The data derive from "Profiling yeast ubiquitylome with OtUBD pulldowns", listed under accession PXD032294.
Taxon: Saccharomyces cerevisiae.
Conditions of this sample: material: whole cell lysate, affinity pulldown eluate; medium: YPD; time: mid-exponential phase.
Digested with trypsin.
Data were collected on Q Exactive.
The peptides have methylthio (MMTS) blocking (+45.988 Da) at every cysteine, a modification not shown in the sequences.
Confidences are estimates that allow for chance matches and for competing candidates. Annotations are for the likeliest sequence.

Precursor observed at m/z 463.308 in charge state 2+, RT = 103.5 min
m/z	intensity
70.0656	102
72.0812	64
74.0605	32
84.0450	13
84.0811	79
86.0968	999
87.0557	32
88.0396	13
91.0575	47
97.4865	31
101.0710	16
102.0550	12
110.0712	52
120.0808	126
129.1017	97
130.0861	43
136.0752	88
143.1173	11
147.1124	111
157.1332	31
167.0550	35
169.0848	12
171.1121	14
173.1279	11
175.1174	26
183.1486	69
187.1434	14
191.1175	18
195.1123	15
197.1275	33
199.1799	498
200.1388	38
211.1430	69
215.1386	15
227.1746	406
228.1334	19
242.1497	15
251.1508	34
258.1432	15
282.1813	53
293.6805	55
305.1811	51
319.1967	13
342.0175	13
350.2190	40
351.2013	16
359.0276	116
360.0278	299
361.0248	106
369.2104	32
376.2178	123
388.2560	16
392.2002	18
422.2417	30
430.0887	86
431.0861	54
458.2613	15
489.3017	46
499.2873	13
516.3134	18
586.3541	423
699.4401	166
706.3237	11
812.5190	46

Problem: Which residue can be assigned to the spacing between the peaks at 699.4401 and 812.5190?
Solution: The peaks are 113.0789 apart, matching leucine or isoleucine (L/I) with residue mass 113.0841.

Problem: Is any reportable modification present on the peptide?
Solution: No, none to report.

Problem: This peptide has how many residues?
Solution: Its length is 8 residues.

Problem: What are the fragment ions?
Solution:
imm(P): 70.0656
imm(T): 74.0605
imm(Q-NH3): 84.0450
imm(K-NH3): 84.0811
imm(L/I): 86.0968
imm(Q): 101.0710
y1-H2O: 129.1017
y1-NH3: 130.0861
y1: 147.1124
internal-PI-CO: 183.1486
internal-IT-CO: 187.1434
internal-IT-H2O: 197.1275
a2: 199.1799
internal-PI: 211.1430
internal-IT: 215.1386
b2: 227.1746
internal-IQ: 242.1497
y2-NH3: 258.1432
y5^2: 293.6805
y6^2: 350.2190
y3: 388.2560
y5: 586.3541
y6: 699.4401
y7: 812.5190

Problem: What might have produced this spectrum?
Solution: LIITPIQK (85%) / LIIPTIQK (15%)
Two adjacent residues could be the other way round.

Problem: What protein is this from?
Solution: Very long-chain fatty acid transport protein (FAT1, P38225), residues 24 to 31.